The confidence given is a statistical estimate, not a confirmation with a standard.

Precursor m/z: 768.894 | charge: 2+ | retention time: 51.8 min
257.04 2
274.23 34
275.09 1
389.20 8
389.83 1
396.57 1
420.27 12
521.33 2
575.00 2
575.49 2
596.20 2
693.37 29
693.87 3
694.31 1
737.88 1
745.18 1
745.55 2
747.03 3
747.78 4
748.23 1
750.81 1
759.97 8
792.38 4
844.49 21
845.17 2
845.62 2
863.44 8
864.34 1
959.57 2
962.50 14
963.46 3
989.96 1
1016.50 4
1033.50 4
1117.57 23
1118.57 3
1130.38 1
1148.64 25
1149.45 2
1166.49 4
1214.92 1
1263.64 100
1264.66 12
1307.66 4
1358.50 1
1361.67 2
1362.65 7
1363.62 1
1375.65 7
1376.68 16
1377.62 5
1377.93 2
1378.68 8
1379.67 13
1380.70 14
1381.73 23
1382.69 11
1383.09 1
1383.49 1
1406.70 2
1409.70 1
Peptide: (tmtpro)-DTGDVAVADDVR [very strong, 99%]
Chemical formula: C57[13C]7H106N16[15N]2O25; Calculated monoisotopic mass: 1535.7752 Da; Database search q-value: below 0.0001; Species: Streptomyces formicae
Marked peaks:
257.04 2 ?
274.23 34 y2
275.09 1 ?
389.20 8 y3
389.83 1 ?
396.57 1 ?
420.27 12 b1
521.33 2 b2
575.00 2 ?
575.49 2 y5
596.20 2 ?
693.37 29 b4
693.87 3 ?
694.31 1 ?
737.88 1 ?
745.18 1 ?
745.55 2 y7
747.03 3 ?
747.78 4 ?
748.23 1 ?
750.81 1 ?
759.97 8 parent-H2O++
792.38 4 b5
844.49 21 y8
845.17 2 ?
845.62 2 ?
863.44 8 b6
864.34 1 b6 M+1
959.57 2 y9
962.50 14 b7
963.46 3 b7 M+1
989.96 1 ?
1016.50 4 y10
1033.50 4 b8
1117.57 23 y11
1118.57 3 y11 M+1
1130.38 1 ?
1148.64 25 b9
1149.45 2 b9 M+1
1166.49 4 ?
1214.92 1 ?
1263.64 100 b10
1264.66 12 b10 M+1
1307.66 4 ?
1358.50 1 ?
1361.67 2 ?
1362.65 7 b11
1363.62 1 b11 M+1
1375.65 7 ?
1376.68 16 ?
1377.62 5 ?
1377.93 2 ?
1378.68 8 ?
1379.67 13 ?
1380.70 14 ?
1381.73 23 ?
1382.69 11 ?
1383.09 1 ?
1383.49 1 ?
1406.70 2 ?
1409.70 1 ?

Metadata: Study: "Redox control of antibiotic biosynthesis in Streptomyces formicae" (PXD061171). The sample was prepared from Streptomyces formicae. Recorded for this sample: material: whole-cell biomass; medium: SFM agar; time: 5 days growth. The digesting enzyme was trypsin. Fragmentation: CID; instrument: Orbitrap Eclipse. Fragments were measured at unit resolution, so match them within 0.5 m/z.